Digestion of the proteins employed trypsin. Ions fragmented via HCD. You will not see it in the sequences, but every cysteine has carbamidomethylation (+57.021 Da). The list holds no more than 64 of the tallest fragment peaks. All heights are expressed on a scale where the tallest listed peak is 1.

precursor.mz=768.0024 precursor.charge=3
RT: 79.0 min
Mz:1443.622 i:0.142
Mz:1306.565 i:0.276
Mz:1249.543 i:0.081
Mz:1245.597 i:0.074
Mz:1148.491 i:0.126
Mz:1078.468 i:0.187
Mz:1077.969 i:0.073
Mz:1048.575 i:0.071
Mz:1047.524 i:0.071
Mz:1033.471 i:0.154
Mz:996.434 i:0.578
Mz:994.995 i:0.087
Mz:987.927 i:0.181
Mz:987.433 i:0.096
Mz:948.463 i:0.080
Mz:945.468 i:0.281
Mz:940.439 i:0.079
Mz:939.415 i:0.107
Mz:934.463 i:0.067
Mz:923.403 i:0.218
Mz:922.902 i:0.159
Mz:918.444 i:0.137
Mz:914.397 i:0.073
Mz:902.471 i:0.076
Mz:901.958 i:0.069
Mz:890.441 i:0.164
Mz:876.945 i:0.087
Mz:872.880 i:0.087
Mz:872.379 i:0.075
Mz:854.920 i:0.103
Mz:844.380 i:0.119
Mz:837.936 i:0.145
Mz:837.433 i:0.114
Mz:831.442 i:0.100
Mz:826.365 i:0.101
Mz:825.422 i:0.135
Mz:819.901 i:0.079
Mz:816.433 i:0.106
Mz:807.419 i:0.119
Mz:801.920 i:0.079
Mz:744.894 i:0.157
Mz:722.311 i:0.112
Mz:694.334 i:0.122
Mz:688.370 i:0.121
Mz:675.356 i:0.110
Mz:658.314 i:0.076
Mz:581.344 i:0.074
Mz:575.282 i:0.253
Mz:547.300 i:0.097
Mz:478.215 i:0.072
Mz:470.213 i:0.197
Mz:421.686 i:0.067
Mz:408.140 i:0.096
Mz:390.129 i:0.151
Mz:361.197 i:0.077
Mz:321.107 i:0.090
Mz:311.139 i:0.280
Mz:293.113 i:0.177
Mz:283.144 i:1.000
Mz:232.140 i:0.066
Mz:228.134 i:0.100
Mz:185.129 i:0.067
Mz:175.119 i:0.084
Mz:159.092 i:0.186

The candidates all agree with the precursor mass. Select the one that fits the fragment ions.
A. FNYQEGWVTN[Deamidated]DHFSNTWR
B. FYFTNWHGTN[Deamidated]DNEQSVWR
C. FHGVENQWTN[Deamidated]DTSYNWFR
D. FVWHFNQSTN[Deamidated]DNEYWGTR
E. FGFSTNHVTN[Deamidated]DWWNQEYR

The answer is B, FYFTNWHGTN[Deamidated]DNEQSVWR.

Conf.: high
Assigned peaks: 283.144: a2, 996.434: b7, 311.139: b2, 1306.565: y11, 923.403: y15++ isotope, 159.092: imm(W), 987.927: y16-NH3++, 922.902: y15++, 1033.471: y8, 1443.622: y12, 918.444: y7, 1148.491: y9, 722.311: y12++, 675.356: y5, 547.300: y4, 987.433: y16-H2O++, 872.880: y14++ isotope, 175.119: y1, 1249.543: y10, 361.197: y2, 872.379: y14++, 914.397: y15-NH3++, 1077.969: y17++